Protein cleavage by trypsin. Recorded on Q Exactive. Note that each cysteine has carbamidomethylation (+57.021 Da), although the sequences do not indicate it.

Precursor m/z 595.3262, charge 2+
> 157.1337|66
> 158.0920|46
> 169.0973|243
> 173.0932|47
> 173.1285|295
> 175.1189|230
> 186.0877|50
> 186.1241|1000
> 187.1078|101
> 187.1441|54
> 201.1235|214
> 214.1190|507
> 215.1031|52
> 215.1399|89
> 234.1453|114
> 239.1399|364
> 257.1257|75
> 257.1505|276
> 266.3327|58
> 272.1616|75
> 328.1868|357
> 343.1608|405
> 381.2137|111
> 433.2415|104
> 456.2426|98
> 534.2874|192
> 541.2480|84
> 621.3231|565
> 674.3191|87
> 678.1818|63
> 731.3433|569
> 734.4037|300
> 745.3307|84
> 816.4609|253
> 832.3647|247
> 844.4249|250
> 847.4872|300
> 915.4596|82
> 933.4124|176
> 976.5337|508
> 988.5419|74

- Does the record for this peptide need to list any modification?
  None.

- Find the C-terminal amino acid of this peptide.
  Lysine, i.e. K.

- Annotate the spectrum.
  173.0932 -> internal-TA | 186.1241 -> a2 | 201.1235 -> y2-NH3 | 214.1190 -> b2 | 343.1608 -> b3 | 433.2415 -> y5 | 456.2426 -> b4 | 534.2874 -> y6 | 621.3231 -> y7 | 734.4037 -> y8 | 847.4872 -> y9 | 976.5337 -> y10

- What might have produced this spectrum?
  NVELLSTGGTAK, probability 0.99

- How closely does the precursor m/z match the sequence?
  Since the calculated m/z is 595.3248, the error works out to +2.4 ppm.

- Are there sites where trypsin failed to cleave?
  None were missed.

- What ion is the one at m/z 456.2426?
  The ion observed at m/z 456.2426 is b4. It represents the first 4 residues (NVEL), charge 1+.